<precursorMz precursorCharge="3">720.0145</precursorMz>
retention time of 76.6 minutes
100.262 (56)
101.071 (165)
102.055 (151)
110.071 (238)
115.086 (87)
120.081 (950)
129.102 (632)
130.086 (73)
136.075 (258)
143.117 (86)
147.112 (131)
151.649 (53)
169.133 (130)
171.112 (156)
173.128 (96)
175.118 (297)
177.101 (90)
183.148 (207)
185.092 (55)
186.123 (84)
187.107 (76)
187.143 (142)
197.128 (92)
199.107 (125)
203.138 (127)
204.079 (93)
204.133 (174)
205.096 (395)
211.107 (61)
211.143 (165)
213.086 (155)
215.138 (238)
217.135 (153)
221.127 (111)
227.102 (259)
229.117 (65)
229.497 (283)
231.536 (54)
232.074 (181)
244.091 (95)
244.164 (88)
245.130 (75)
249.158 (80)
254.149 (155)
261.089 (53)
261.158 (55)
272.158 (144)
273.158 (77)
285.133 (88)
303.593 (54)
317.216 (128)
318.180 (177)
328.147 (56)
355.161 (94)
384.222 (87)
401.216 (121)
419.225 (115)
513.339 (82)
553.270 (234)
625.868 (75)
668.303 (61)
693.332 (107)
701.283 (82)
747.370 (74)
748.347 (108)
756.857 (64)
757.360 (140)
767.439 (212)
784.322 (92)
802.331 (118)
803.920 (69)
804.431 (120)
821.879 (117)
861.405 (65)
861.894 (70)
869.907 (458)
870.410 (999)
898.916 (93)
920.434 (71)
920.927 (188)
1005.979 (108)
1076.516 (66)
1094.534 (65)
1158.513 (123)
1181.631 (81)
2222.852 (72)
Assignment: FGLTPEQFGEN(+0.98)LRDSYQR
How sure: 70%
Close rivals: FGLTPEQ(+0.98)FGENLRDSYQR 15%; anything else 15%
Organism: Homo sapiens
Peak assignments for the first candidate:
mz,ion
101.071,immonium Q
102.055,immonium E
120.081,immonium F
136.075,immonium Y
175.118,y1
177.101,a2
205.096,b2
254.149,int. GLT-18
272.158,int. GLT
318.180,b3
355.161,int. PEQ
401.216,b4-18
419.225,b4
553.270,y4
668.303,y5
693.332,y11^2
748.347,y12-18^2
757.360,y12^2
821.879,y13^2
861.405,y14-18^2
861.894,y14-17^2
870.410,y14^2
920.434,b8
920.927,y15^2
1005.979,y17^2

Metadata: Derived from Homo sapiens. Sample conditions: strain: HEK293T; material: cells, streptavidin pull-down of biotinylated proteins; treatment: biotin; dose: 500 µM biotin; time: 3 h biotin labelling; medium: DMEM with 10% fetal bovine serum. The proteins underwent trypsin digestion. These are HCD spectra acquired on LTQ Orbitrap Velos.